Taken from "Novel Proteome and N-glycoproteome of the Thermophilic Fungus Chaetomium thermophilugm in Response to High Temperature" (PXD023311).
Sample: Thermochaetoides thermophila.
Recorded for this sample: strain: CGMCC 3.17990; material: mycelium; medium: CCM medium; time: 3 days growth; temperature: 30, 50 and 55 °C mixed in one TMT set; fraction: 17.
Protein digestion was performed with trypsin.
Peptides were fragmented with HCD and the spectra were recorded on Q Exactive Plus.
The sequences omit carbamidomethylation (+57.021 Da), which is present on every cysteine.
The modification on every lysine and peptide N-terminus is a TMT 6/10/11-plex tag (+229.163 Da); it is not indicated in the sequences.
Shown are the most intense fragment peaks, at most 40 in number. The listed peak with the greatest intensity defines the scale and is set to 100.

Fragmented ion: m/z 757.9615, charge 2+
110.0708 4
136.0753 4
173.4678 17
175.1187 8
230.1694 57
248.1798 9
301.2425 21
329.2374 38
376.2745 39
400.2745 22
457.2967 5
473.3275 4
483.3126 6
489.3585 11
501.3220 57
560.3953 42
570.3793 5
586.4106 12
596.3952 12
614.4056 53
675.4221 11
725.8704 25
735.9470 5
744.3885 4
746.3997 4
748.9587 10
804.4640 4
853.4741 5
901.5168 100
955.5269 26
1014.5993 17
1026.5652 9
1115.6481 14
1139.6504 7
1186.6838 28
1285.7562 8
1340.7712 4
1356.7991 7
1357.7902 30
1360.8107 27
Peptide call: VATLPEDALK (99%)
Formula: C63[13C]8H121N13[15N]2O20
Theoretical neutral mass: 1513.9121 Da
Error: -2.4 ppm
Matched intensity: 78%
Bond coverage: 9 of 9
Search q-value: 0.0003
Source protein: Saccharopine dehydrogenase [NAD(+), L-lysine-forming] (CTHT_0060440, G0SF14)
Location: 382-391
Taxon: Chaetomium thermophilum
Observed mass: 1513.908 Da
What each peak is: y1 376.2745, y2 489.3585, y3 560.3953, y4 675.4221, y5 804.4640, y6 901.5168, y7 1014.5993, y8 1115.6481, y9 1186.6838, b1 329.2374, b2 400.2745, b3 501.3220, b4 614.4056, b7 955.5269, b8 1026.5652, b9 1139.6504, b3-H2O 483.3126, b4-H2O 596.3952, a1 301.2425, a3 473.3275, a4 586.4106, prec-H2O++ 748.9587, cleaved tag 230.1694